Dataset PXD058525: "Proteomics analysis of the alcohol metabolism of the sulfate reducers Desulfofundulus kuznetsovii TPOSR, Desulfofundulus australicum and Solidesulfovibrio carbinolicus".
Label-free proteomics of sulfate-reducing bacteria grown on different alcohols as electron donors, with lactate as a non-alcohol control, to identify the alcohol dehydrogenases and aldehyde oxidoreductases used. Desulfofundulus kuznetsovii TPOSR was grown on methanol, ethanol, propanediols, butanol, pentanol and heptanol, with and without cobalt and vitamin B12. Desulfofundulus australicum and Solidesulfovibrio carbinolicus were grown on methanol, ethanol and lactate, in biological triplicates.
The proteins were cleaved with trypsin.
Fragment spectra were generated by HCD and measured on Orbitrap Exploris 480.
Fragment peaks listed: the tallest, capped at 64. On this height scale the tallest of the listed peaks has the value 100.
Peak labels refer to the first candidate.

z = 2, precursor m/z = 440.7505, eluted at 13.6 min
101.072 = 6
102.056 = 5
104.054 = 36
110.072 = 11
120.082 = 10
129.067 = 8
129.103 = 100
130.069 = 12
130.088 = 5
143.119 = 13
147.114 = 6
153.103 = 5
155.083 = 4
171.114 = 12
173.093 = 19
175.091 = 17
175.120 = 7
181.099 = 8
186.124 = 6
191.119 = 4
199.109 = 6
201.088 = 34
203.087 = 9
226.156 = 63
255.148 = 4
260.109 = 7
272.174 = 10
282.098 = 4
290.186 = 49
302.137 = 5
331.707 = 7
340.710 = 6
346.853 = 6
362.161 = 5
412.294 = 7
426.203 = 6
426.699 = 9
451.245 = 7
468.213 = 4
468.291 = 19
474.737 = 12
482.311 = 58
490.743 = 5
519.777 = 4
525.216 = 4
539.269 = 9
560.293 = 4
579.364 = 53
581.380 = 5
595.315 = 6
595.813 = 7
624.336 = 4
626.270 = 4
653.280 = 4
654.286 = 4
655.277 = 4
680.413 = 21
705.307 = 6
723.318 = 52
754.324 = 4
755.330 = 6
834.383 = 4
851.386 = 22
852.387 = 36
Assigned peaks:
175.120  y1 +R
272.174  y2 +P
482.311  y4 +PL
579.364  y5 +P
290.186  y5(2+)
680.413  y6 +T
340.710  y6(2+)
201.088  b2 +AE
302.137  b3 +T
255.148  y2-NH3
331.707  y6-H2O(2+)
173.093  a2
102.056  imm(E)
Peptide candidates:
- AETPPLPR, probability 0.98
Modified residues: none
Elemental formula: C39H65N11O12
Monoisotopic mass: 879.4814 Da
Precursor mass error: +5.7 ppm
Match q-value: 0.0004
From protein: RNA-binding protein KhpB (khpB, A0A4P6HI69)
Location: 154-161